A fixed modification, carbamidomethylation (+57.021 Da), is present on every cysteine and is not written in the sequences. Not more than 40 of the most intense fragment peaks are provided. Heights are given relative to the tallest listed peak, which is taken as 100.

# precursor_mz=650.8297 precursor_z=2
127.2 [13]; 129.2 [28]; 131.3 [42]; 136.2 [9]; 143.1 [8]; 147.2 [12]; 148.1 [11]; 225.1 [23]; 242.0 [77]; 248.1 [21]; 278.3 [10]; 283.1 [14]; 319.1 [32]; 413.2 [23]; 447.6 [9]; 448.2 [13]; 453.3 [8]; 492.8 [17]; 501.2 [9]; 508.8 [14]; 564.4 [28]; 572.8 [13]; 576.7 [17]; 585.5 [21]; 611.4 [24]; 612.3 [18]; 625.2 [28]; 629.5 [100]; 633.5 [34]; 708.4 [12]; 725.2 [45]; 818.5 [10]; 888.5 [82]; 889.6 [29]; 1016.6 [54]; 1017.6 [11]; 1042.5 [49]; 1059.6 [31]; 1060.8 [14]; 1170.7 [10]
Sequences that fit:
1) (+43.01)-IQKYNYEATK [low]
2) IQK(+43.01)YNYEATK [low]
Localization is not certain.
Source protein: 5,6,7,8-tetrahydromethanopterin hydro-lyase (Mchl_2169, B7KXE2)
Observed mass: 1299.645 Da
Ion assignments for the leading candidate: y7 = 888.5 | y8 = 1016.6 | y6 = 725.2 | y3 = 319.1 | y7 isotope = 889.6 | a1 or y1-H2O = 129.2 | y5 = 611.4 | b3 = 413.2 | y2 = 248.1 | y8++ = 508.8 | y4 = 448.2 | y9++ = 572.8 | y6-NH3 = 708.4 | y1 = 147.2 | y8 isotope = 1017.6 | immonium Y = 136.2

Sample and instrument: Sample origin: Methylorubrum extorquens PA1. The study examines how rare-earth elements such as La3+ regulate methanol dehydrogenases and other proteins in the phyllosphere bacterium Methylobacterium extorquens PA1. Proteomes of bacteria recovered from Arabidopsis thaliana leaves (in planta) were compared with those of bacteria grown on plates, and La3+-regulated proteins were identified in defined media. Conditions of this sample: strain: PA1; material: bacterial cells. Proteins were subjected to digestion with trypsin. Mass spectrometer: Orbitrap Fusion. Fragmentation method: HCD. Low-resolution MS/MS; allow 0.5 m/z on fragment masses.